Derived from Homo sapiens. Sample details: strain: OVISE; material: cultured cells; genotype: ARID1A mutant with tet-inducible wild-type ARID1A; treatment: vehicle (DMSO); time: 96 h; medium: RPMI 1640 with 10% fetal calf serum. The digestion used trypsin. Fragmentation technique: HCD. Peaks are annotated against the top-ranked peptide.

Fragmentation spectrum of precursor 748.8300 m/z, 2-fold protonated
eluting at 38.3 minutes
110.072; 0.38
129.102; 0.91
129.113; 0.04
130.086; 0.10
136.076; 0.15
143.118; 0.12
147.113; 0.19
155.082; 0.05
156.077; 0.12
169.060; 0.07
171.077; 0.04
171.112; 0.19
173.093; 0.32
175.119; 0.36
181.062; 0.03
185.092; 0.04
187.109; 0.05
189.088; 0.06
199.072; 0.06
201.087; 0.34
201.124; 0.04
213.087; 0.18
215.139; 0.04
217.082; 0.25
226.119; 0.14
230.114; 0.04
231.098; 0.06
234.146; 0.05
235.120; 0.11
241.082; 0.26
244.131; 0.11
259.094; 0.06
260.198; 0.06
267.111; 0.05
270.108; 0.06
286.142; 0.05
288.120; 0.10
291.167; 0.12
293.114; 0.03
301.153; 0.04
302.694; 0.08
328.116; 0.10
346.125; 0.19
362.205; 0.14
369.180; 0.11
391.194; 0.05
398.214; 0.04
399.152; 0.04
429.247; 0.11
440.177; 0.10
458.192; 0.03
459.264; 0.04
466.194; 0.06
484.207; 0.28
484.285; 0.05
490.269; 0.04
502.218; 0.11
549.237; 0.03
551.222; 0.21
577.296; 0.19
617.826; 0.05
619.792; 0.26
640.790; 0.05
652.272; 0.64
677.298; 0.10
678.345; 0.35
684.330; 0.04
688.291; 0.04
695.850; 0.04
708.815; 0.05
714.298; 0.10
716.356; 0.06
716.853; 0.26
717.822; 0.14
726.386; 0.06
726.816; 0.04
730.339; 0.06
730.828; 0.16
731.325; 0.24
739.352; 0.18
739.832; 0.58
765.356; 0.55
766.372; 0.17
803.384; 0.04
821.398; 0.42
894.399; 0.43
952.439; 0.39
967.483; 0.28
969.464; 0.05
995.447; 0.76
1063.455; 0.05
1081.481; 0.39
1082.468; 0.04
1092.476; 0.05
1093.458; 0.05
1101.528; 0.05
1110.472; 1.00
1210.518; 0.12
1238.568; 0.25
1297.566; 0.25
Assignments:
175.119: y1 +R
391.194: y3 +SE
551.222: y4 +C[Carbamidomethyl]
652.272: y5 +T
765.356: y6 +I
894.399: y7 +E
995.447: y8 +T
1110.472: y9 +D
1238.568: y10 +K
619.792: y10^2+
677.298: y11^2+ +D
259.094: b2 +[Acetyl]-TD
502.218: b4 +KD
241.082: b2-H2O
369.180: b3-H2O
484.207: b4-H2O
714.298: b6-H2O
231.098: a2
739.832: parent-H2O^2+
328.116: internal DTE-H2O
346.125: internal DTE
129.113: imm R
Peptide matches: {"[Acetyl]-TDKDTEITC[Carbamidomethyl]SER": "high"}
Modified residues: acetylation on the N-terminus and carbamidomethylation on C9 | Formula: C58H97N17O27S | Bond coverage: 10 of 11 | Observed mass: 1495.645 Da